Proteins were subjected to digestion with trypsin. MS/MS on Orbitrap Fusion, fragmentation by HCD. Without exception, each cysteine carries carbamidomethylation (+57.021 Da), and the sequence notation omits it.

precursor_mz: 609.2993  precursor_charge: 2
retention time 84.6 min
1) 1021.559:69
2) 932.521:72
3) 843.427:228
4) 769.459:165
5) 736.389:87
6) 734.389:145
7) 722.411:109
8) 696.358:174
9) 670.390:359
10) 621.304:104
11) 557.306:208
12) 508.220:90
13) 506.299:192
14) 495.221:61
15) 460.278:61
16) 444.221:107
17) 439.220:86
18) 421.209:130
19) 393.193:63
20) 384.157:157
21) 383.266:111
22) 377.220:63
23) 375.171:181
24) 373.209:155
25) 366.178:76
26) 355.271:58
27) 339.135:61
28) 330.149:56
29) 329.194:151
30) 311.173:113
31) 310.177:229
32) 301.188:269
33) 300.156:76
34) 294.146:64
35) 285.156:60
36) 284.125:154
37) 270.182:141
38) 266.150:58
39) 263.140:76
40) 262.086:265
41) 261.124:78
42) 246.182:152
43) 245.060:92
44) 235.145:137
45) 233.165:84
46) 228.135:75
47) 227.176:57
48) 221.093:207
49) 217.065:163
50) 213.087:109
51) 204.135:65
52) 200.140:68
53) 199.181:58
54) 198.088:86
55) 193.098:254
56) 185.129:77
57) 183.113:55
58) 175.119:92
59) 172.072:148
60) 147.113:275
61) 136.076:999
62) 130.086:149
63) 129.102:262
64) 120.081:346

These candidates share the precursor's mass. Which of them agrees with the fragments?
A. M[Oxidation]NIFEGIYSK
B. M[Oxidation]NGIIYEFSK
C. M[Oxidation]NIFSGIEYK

Candidate C: M[Oxidation]NIFSGIEYK. Matched fragment ions of the b and y series: 5 for A, 2 for B and 7 for C.

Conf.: 99%
Peaks accounted for:
147.113 → y1
310.177 → y2
439.220 → y3
696.358 → y6
843.427 → y7
262.086 → b2
375.171 → b3
129.102 → y1-H2O
130.086 → y1-NH3
421.209 → y3-H2O
198.088 → b2-CH4SO
245.060 → b2-NH3
311.173 → b3-CH4SO
300.156 → GIE internal
120.081 → imm F
136.076 → imm Y